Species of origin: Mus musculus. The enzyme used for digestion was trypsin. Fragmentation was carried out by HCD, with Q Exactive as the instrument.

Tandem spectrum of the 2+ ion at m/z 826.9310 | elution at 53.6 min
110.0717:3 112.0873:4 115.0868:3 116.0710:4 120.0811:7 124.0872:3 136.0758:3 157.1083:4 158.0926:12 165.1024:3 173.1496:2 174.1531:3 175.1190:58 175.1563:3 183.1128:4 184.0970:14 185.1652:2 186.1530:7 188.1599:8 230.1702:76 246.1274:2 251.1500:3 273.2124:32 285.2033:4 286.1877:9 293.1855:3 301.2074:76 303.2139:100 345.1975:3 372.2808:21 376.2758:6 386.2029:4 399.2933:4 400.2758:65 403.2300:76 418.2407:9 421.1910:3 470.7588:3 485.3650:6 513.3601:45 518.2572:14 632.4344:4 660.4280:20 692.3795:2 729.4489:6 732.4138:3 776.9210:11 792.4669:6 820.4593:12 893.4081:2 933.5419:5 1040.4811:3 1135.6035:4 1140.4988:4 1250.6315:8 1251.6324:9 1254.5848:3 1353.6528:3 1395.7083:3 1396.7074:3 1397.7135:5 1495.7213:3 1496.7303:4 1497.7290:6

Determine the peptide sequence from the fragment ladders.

Precursor: m/z 826.9310; charge: 2+; neutral mass: 1651.847 Da.

Reading from the C-terminal end, the y series starts at water plus a proton (19.018):
y1 175.1190: +156.1012 = R
y? 403.2300: +228.1110 = perhaps D + L/I, or E + V, or M + P (order unknown)
y? 518.2572: +115.0272 = D
y? 1140.4988: +622.2416 = a gap of unknown composition
Whole peptide (MH+) minus the last y ion: 512.36 = a gap of unknown composition

b ladder, starting at 1.007 for a proton, read from the N-terminus:
b1 301.2074: +300.2001 = A with the terminal +229.16
b2 400.2758: +99.0684 = V
b3 513.3601: +113.0843 = L/I
b4 660.4280: +147.0679 = F
b5 820.4593: +160.0313 = C(+57.02)
b6 933.5419: +113.0826 = L/I
b8 1135.6035: +202.0616 = perhaps A + M, or D + S (order unknown)
b9 1250.6315: +115.0280 = D
Difference between MH+ less water and the last b ion: 384.21 = a gap of unknown composition

Result: (tmt)-AVLFC(cam)L[202.0616 Da]D[228.1110 Da]R, incomplete where a mass is shown. I and L are not distinguished.

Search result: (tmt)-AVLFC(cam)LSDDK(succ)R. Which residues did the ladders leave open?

Gap 202.0616 -> SD (202.059)
Gap 228.1110 -> K(succ) (228.111)
Total: 1651.844 Da calculated, 1651.847 Da from the precursor.

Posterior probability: 0.90
Fragment assignments:
112.09	R-NH3 immonium
120.08	F immonium
157.11	y1-H2O
158.09	y1-NH3
175.12	y1
230.17	whole tag
273.21	a1
301.21	b1
372.28	a2
386.20	y2-NH3
400.28	b2
403.23	y2
421.19	internal-LFC(cam)
485.37	a3
513.36	b3
518.26	y3
632.43	a4
660.43	b4
792.47	a5
820.46	b5
933.54	b6
1135.60	b8
1140.50	y8
1250.63	b9
1251.63	b9+i